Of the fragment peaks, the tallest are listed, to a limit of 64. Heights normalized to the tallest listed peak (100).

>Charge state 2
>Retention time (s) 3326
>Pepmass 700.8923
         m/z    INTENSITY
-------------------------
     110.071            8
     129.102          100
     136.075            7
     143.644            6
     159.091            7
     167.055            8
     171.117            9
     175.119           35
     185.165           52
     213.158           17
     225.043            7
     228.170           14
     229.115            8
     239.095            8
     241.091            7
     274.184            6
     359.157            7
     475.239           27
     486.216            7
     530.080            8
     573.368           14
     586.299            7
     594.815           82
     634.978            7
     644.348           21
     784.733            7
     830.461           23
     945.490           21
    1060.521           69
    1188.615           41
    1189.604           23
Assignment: IVKDDQESIVVR (99%)
PTMs: none | Monoisotopic mass: 1399.7671 Da | Mass error: +2.1 ppm | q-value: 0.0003 | Measured neutral mass: 1399.770 Da | Residues the ladder does not order: Q6-E7, S8-V10
Ions assigned:
175.119: y1
274.184: y2
573.368: y5
830.461: y7
945.490: y8
1060.521: y9
1188.615: y10
594.815: y10++
644.348: y11++
213.158: b2
586.299: y10-NH3++
185.165: a2
228.170: internal VK
359.157: internal KDD

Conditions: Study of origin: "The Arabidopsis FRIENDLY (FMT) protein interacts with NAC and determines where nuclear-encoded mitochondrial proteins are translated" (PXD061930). The sample was taken from Arabidopsis thaliana. Sample details: material: seedlings; time: 8 days growth, 6 h biotin labelling; medium: liquid medium; extract: streptavidin-purified biotinylated proteins, on-bead trypsin digest. Digestion was done with trypsin. The spectra were recorded on Q Exactive Plus.